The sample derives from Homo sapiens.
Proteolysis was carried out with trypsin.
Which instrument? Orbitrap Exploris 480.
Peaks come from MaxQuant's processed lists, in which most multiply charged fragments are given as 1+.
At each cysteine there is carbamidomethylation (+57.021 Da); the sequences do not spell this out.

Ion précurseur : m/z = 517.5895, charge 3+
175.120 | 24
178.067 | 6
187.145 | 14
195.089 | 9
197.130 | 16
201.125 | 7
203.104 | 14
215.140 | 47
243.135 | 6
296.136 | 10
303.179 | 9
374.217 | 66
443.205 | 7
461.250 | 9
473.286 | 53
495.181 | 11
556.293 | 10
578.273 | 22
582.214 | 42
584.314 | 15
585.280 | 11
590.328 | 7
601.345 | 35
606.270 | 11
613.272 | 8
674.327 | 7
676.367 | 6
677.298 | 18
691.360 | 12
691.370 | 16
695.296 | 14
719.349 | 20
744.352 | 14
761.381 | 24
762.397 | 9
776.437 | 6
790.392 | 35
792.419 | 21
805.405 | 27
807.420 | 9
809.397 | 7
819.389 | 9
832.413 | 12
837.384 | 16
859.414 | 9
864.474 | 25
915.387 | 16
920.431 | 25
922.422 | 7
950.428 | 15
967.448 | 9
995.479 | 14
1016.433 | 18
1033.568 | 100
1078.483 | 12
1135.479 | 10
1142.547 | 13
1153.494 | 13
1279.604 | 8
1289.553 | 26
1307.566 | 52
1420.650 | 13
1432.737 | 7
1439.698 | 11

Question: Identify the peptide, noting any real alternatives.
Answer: ITGHFYACQVAQR - 0.99

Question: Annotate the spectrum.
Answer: {"y1": 175.120, "a2": 187.145, "int(GH)": 195.089, "b2-H2O": 197.130, "b2": 215.140, "int(TGH)": 296.136, "y2": 303.179, "y3": 374.217, "int(TGHF)": 443.205, "y4": 473.286, "b5": 556.293, "y5-NH3": 584.314, "y5": 601.345, "a6": 691.360, "b6": 719.349, "y6-NH3": 744.352, "y6": 761.381, "a7": 762.397, "b7": 790.392, "y7": 832.413, "b8": 950.428, "y8": 995.479, "b9": 1078.483, "y9": 1142.547, "y10": 1279.604, "y12-NH3": 1420.650}

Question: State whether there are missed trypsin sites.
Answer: No.

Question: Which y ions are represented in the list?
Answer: y1, y2, y3, y4, y5, y6, y7, y8, y9 and y10.